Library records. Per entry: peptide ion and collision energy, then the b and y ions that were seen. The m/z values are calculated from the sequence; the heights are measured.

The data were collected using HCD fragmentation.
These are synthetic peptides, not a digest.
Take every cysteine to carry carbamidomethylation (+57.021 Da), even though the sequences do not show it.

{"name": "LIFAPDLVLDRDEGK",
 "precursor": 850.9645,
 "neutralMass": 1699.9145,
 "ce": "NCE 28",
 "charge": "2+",
 "ions": [[147.113, 2, "y1"], [204.134, 7, "y2"], [227.175, 35, "b2"], [333.177, 6, "y3"], [374.244, 42, "b3"], [445.281, 17, "b4"], [522.788, 3, "y9^2"], [580.301, 1, "y10^2"], [604.305, 11, "y5"], [628.828, 56, "y11^2"], [657.361, 3, "b6"], [664.346, 33, "y12^2"], [719.332, 5, "y6"], [737.880, 69, "y13^2"], [770.445, 2, "b7"], [794.422, 8, "y14^2"], [832.416, 13, "y7"], [869.513, 2, "b8"], [931.484, 9, "y8"], [1044.568, 13, "y9"], [1097.624, 2, "b10"], [1159.595, 5, "y10"], [1256.648, 100, "y11"], [1327.685, 15, "y12"], [1368.752, 5, "b12"], [1474.754, 22, "y13"], [1497.795, 5, "b13"], [1554.816, 1, "b14"]]}

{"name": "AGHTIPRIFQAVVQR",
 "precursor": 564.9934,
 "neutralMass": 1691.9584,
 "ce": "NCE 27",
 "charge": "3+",
 "ions": [[175.119, 4, "y1"], [266.125, 21, "b3"], [367.172, 8, "b4"], [480.257, 8, "b5"], [561.314, 4, "b10^2"], [607.362, 54, "y10^2"], [663.904, 42, "y11^2"], [714.428, 100, "y12^2"]]}

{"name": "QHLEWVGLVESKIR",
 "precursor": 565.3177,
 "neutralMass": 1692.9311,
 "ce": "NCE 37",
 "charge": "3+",
 "ions": [[175.119, 27, "y1"], [252.169, 5, "y4^2"], [266.125, 10, "b2"], [288.203, 10, "y2"], [316.690, 2, "y5^2"], [347.669, 1, "b5^2"], [366.224, 11, "y6^2"], [379.209, 8, "b3"], [416.298, 10, "y3"], [422.766, 3, "y7^2"], [425.714, 2, "b7^2"], [451.277, 4, "y8^2"], [500.811, 2, "y9^2"], [503.330, 60, "y4"], [508.251, 10, "b4"], [593.851, 1, "y10^2"], [632.373, 100, "y5"], [694.331, 14, "b5"], [731.441, 67, "y6"], [793.399, 4, "b6"], [844.525, 12, "y7"], [850.421, 16, "b7"], [901.547, 61, "y8"], [963.505, 5, "b8"], [1000.615, 9, "y9"], [1186.694, 2, "y10"]]}

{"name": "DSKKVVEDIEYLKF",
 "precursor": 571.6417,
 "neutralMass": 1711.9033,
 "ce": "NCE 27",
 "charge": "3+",
 "ions": [[166.086, 14, "y1"], [203.066, 3, "b2"], [294.181, 17, "y2"], [329.200, 3, "b6^2"], [393.721, 7, "b7^2"], [406.731, 2, "y6^2"], [407.265, 5, "y3"], [451.235, 21, "b8^2"], [459.256, 2, "b4"], [507.777, 11, "b9^2"], [558.325, 5, "b5"], [570.329, 16, "y4"], [572.298, 100, "b10^2"], [653.830, 17, "b11^2"], [657.393, 4, "b6"], [691.882, 2, "y11^2"], [699.371, 23, "y5"], [710.372, 11, "b12^2"], [755.929, 4, "y12^2"], [774.419, 4, "b13^2"], [786.436, 4, "b7"], [812.455, 5, "y6"], [901.463, 6, "b8"], [927.482, 5, "y7"], [1014.547, 1, "b9"], [1056.525, 2, "y8"], [1143.589, 3, "b10"], [1306.652, 2, "b11"]]}

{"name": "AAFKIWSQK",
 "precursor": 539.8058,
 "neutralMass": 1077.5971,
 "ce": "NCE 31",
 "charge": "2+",
 "ions": [[143.081, 23, "b2"], [147.113, 31, "y1"], [275.171, 10, "y2"], [290.150, 10, "b3"], [362.203, 40, "y3"], [395.235, 24, "y6^2"], [418.245, 11, "b4"], [468.769, 65, "y7^2"], [504.287, 33, "y8^2"], [531.329, 29, "b5"], [548.283, 63, "y4"], [661.367, 100, "y5"], [717.408, 12, "b6"], [789.462, 55, "y6"], [804.440, 9, "b7"], [932.499, 5, "b8"], [936.530, 39, "y7"], [1007.567, 4, "y8"]]}

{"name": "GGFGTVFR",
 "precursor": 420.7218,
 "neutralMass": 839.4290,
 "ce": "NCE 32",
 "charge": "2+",
 "ions": [[115.050, 4, "b2"], [175.119, 13, "y1"], [262.119, 4, "b3"], [319.140, 1, "b4"], [322.187, 14, "y2"], [421.256, 24, "y3"], [522.303, 26, "y4"], [579.325, 100, "y5"], [726.393, 8, "y6"]]}

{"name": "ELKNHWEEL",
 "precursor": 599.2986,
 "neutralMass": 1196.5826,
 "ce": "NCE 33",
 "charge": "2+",
 "ions": [[132.102, 44, "y1"], [243.134, 100, "b2"], [261.145, 11, "y2"], [404.709, 10, "b6^2"], [469.230, 21, "b7^2"], [478.235, 10, "y7^2"], [485.272, 4, "b4"], [533.751, 24, "b8^2"], [534.777, 8, "y8^2"], [622.331, 31, "b5"], [713.325, 10, "y5"], [808.410, 18, "b6"], [827.368, 12, "y6"], [937.453, 31, "b7"], [955.463, 34, "y7"], [1066.495, 10, "b8"]]}

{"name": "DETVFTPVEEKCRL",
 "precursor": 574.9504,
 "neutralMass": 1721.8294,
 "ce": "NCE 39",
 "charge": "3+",
 "ions": [[132.102, 18, "y1"], [245.077, 84, "b2"], [288.203, 6, "y2"], [346.124, 22, "b3"], [417.711, 4, "y6^2"], [448.234, 18, "y3"], [467.245, 17, "y7^2"], [515.771, 100, "y8^2"], [566.295, 17, "y9^2"], [576.329, 29, "y4"], [639.829, 4, "y10^2"], [705.371, 39, "y5"], [834.414, 77, "y6"], [933.482, 31, "y7"], [1030.535, 96, "y8"], [1131.583, 9, "y9"], [1278.651, 7, "y10"]]}

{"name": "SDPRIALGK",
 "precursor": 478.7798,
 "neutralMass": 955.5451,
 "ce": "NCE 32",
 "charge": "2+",
 "ions": [[147.113, 6, "y1"], [203.066, 2, "b2"], [204.134, 9, "y2"], [317.218, 2, "y3"], [377.750, 100, "y7^2"], [640.341, 1, "b6"], [754.493, 3, "y7"]]}

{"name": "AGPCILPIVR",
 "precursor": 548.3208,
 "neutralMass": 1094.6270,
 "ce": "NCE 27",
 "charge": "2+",
 "ions": [[175.119, 2, "y1"], [226.119, 1, "b3"], [386.149, 3, "b4"], [435.765, 2, "y7^2"], [484.292, 100, "y8^2"], [499.233, 5, "b5"], [512.802, 8, "y9^2"], [597.408, 16, "y5"], [612.317, 3, "b6"], [710.492, 9, "y6"], [870.523, 4, "y7"]]}

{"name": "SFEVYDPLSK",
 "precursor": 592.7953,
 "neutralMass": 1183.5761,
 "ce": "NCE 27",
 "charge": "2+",
 "ions": [[147.113, 5, "y1"], [234.145, 11, "y2"], [235.108, 100, "b2"], [347.229, 2, "y3"], [361.690, 9, "y6^2"], [364.150, 71, "b3"], [444.282, 75, "y4"], [463.219, 14, "b4"], [475.745, 2, "y8^2"], [549.279, 3, "y9^2"], [559.309, 25, "y5"], [722.372, 93, "y6"], [821.440, 69, "y7"], [950.483, 92, "y8"]]}

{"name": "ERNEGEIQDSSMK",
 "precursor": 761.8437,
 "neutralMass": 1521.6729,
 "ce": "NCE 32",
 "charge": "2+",
 "ions": [[147.113, 57, "y1"], [278.153, 50, "y2"], [286.151, 7, "b2"], [365.185, 21, "y3"], [452.217, 86, "y4"], [529.237, 21, "b4"], [536.239, 14, "b9^2"], [567.244, 29, "y5"], [695.303, 21, "y6"], [697.322, 57, "y12^2"], [715.301, 57, "b6"], [808.387, 14, "y7"], [828.385, 50, "b7"], [956.443, 36, "b8"], [994.451, 21, "y9"], [1071.470, 100, "b9"], [1158.502, 21, "b10"], [1237.536, 7, "y11"], [1245.534, 43, "b11"], [1376.575, 29, "b12"]]}

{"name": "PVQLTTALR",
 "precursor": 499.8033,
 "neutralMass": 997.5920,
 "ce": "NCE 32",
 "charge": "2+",
 "ions": [[175.119, 8, "y1"], [197.128, 33, "b2"], [288.203, 2, "y2"], [325.187, 28, "b3"], [359.240, 5, "y3"], [401.743, 1, "y7^2"], [438.271, 4, "b4"], [460.288, 11, "y4"], [561.336, 36, "y5"], [674.420, 48, "y6"], [802.478, 100, "y7"], [901.547, 22, "y8"]]}